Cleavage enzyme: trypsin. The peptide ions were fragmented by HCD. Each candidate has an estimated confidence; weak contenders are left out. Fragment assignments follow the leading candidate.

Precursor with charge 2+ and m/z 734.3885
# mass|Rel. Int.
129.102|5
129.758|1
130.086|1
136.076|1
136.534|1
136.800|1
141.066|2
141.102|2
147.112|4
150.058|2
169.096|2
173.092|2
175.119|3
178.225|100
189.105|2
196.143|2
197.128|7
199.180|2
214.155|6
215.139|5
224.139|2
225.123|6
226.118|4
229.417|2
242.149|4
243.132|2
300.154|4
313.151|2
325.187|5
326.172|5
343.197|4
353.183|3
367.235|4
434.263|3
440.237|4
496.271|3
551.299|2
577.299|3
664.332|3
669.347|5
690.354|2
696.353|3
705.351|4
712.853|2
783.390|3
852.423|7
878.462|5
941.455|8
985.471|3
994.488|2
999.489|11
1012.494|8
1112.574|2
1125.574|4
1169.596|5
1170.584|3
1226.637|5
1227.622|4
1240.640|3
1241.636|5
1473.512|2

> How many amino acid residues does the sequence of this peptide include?
Peptide length = 14 residues.

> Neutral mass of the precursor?
The m/z less the proton mass (1.00728), all multiplied by 2, is 1466.762 Da.

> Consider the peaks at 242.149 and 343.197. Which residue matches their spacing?
The two peaks differ by 101.048; this matches threonine (T), residue mass 101.048.

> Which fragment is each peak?
y10: 1012.494
y9: 941.455
a2: 214.155
b2-NH3: 225.123
b3-H2O: 325.187
y12: 1226.637
b3-NH3: 326.172
y1-H2O: 129.102
y11: 1125.574
y1: 147.112
b2: 242.149
b3: 343.197
y4: 434.263
y7: 783.390
y6: 696.353
b2-H2O: 224.139
y10-H2O: 994.488
y1-NH3: 130.086

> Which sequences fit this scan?
QLTLASASFDSTVK
Reliability: 99%

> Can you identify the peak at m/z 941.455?
The ion y9 gives the peak at m/z 941.455; it corresponds to the last 9 residues (SASFDSTVK), charge 1+.

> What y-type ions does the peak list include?
y1, y4, y6, y7, y9, y10, y11 and y12.